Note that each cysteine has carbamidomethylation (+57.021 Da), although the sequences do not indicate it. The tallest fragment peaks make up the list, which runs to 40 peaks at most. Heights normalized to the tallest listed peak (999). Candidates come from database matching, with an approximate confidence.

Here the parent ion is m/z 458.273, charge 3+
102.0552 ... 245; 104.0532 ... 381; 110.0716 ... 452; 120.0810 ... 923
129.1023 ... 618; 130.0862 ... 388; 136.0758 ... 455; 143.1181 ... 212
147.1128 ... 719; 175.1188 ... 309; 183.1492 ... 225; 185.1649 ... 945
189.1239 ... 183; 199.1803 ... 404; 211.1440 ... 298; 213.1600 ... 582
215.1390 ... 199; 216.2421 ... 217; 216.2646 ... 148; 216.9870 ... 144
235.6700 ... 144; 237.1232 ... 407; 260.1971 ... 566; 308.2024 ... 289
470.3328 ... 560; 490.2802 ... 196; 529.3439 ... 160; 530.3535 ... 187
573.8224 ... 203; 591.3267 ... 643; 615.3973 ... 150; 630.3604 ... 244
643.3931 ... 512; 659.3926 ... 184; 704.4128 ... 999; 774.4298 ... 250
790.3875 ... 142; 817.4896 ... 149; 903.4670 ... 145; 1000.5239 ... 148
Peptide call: LIRPYMEPILK (prob. 0.99)
PTMs: none; Formula: C65H109N15O15S; Calculated monoisotopic mass: 1371.7948 Da; Share of listed intensity explained: 43%; Backbone bonds with an ion: 8 of 10; From protein: Serine/threonine-protein kinase mTOR (MTOR, P42345); Residues: 767-777; Order taken from the database: R3-Y5
Fragment matches:
- immonium E, 102.0552
- immonium M, 104.0532
- y1-H2O, 129.1023
- y1-NH3, 130.0862
- immonium Y, 136.0758
- y1, 147.1128
- a2, 199.1803
- y4^2+, 235.6700
- y2, 260.1971
- y4, 470.3328
- y9^2+, 573.8224
- a5, 615.3973
- y10^2+, 630.3604
- b5, 643.3931
- b6, 774.4298
- b7, 903.4670
- b8, 1000.5239
Further peaks fit a co-eluting peptide: VLLTMIAR, 2+, precursor 458.79. Ions: y1 175.1188, b2 213.1600, y4 490.2802, y5 591.3267, y6 704.4128, y7 817.4896

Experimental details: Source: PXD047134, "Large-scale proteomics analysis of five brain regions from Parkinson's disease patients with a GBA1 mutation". organism=Homo sapiens. The sample: material: brain tissue; clinical group: control. Protein digestion was performed with trypsin. Tandem mass spectra were obtained on Q Exactive HF by means of HCD fragmentation.